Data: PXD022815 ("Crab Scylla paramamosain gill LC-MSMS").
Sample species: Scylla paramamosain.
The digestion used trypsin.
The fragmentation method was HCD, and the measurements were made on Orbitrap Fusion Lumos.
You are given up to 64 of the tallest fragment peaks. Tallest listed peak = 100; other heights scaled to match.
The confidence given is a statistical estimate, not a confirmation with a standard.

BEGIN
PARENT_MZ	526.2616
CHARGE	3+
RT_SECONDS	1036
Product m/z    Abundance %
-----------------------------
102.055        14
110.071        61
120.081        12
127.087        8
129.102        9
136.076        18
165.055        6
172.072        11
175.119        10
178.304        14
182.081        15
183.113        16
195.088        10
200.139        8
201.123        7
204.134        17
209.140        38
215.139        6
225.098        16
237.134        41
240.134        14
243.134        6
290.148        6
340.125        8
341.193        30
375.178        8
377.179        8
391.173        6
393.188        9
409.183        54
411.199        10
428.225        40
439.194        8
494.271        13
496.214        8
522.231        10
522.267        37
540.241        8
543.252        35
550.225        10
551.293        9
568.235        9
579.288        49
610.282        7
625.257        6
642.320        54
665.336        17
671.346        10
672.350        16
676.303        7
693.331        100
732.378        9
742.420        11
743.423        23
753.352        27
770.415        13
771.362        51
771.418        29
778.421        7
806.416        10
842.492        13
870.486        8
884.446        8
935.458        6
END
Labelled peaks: 204.134 = y2; 341.193 = y3; 428.225 = y4; 543.252 = y5; 642.320 = y6; 771.362 = y7; 884.446 = y8; 237.134 = b2; 409.183 = b4; 522.267 = b5; 579.288 = b6; 290.148 = b6++; 693.331 = b7; 806.416 = b8; 935.458 = b9; 129.102 = y1-H2O; 411.199 = y4-NH3; 753.352 = y7-H2O; 377.179 = y7-H2O++; 391.173 = b4-H2O; 676.303 = b7-NH3; 610.282 = b12-NH3++; 209.140 = a2; 494.271 = a5; 551.293 = a6; 665.336 = a7; 778.421 = a8; 172.072 = int. GN; 195.088 = int. HG; 215.139 = int. IE-CO; 225.098 = int. SH; 243.134 = int. IE; 340.125 = int. DSH; 439.194 = int. VDSH; 102.055 = Imm-E; 110.071 = Imm-H
Shortlist:
1. HVGDLGNIEVDSHGK: 99%
Modifications: none
Molecular formula: C66H105N21O24
Monoisotopic mass: 1575.7641 Da
Precursor error: -0.7 ppm
Explained intensity: 72%
Cleavages seen: 11 of 14
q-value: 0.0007
From protein: Superoxide dismutase (O3P69_002814, A0AAW0UQL7)
Position in protein: 748-762